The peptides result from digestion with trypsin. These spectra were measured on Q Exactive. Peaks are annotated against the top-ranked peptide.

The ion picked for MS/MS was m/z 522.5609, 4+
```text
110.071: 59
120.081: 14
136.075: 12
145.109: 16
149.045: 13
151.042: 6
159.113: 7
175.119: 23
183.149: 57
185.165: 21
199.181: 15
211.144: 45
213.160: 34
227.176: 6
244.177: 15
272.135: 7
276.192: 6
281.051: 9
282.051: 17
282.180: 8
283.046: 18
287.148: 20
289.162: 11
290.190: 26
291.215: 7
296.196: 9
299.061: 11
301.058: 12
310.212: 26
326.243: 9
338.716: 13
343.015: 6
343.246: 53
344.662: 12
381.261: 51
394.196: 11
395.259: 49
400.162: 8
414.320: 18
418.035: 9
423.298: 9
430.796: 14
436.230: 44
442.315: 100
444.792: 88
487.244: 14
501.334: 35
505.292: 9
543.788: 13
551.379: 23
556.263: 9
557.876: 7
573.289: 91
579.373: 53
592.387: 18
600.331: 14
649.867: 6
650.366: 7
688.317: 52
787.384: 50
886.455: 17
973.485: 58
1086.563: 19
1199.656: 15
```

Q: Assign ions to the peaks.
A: {"442.315": "b3", "573.289": "y4", "444.792": "b7 2+", "110.071": "Imm-H", "973.485": "y8", "183.149": "int. PL-CO", "343.246": "b2", "579.373": "b4", "688.317": "y5", "787.384": "y6", "395.259": "b6 2+", "211.144": "int. PL", "436.230": "y3", "501.334": "b8 2+", "213.160": "int. LV", "290.190": "b4 2+", "310.212": "int. PLV", "551.379": "a4", "175.119": "y1", "185.165": "int. LV-CO", "287.148": "y4 2+", "1086.563": "y9", "414.320": "a3", "592.387": "b10-H2O 2+", "886.455": "y7", "145.109": "intact tag", "1199.656": "y10", "244.177": "b1", "199.181": "int. LL-CO", "600.331": "y10 2+", "120.081": "Imm-F", "487.244": "y8 2+", "338.716": "b5 2+", "543.788": "y9 2+", "344.662": "y5 2+", "289.162": "y2", "394.196": "y6 2+", "326.243": "int. LVL", "423.298": "int. PLVL", "556.263": "y4-NH3", "400.162": "int. DHF", "272.135": "y2-NH3", "650.366": "y11 2+ 13C", "557.876": "b9 2+", "649.867": "y11 2+", "227.176": "int. LL"}

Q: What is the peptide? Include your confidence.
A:
- [iTRAQ4plex]-VVVHPLVLLSVVDHFNR 99%

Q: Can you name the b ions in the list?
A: b1, b2, b3, b4, b5, b6, b7, b8 and b9.

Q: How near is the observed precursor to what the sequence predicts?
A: Error -1.3 ppm vs. calculated m/z 522.5616.

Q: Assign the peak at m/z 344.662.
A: At m/z 344.662 the ion is y5 2+, which denotes the last 5 residues (DHFNR), charge 2+.

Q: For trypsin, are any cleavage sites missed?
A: The peptide contains none.